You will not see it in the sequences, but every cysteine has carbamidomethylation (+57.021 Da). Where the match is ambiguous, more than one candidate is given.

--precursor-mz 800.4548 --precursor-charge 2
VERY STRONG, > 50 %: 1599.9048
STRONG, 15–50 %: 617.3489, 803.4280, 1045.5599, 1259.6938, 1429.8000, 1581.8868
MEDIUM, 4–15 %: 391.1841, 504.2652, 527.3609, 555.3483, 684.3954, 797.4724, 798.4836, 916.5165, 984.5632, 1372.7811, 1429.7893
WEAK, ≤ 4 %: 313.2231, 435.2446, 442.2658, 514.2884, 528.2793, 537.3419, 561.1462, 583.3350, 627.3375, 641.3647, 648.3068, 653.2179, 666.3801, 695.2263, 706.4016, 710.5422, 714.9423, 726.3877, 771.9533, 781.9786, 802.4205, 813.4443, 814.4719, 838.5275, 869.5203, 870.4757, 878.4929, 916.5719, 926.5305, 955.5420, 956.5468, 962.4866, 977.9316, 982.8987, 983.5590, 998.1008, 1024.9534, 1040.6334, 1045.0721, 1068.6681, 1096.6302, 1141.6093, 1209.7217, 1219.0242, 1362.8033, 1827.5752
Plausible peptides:
#1 GIGLK[hydroxyisobutyryl]ELWIIDEK: 90%
Elemental formula: C75H122N16O22; Explained intensity: 70%; Cleavages seen: 10 of 12; Protein: Electron transfer flavoprotein-ubiquinone oxidoreductase, mitochondrial (Etfdh, Q921G7); Location: 271-283; Species: Mus musculus
Annotation:
391.1841 → y_3
504.2652 → y_4
617.3489 → y_5
803.4280 → y_6
916.5165 → y_7
1045.5599 → y_8
1259.6938 → y_9
1372.7811 → y_10
1429.7893 → y_11
771.9533 → y_12²⁺
555.3483 → b_5
684.3954 → b_6
797.4724 → b_7
983.5590 → b_8
1096.6302 → b_9
1209.7217 → b_10
706.4016 → y_11-H2O²⁺
537.3419 → b_5-H2O
666.3801 → b_6-H2O
1599.9048 → p
514.2884 → int. GLK[hydroxyisobutyryl]E
528.2793 → int. WIID

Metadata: The analysed material came from Mus musculus. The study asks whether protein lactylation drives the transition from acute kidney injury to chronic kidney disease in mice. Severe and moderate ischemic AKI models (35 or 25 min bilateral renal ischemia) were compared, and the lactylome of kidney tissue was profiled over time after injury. Sample conditions: material: kidney. The enzyme used for digestion was trypsin. Data acquired on timsTOF Pro. Where isotope peaks gave a fragment's charge, it was converted to its singly charged m/z.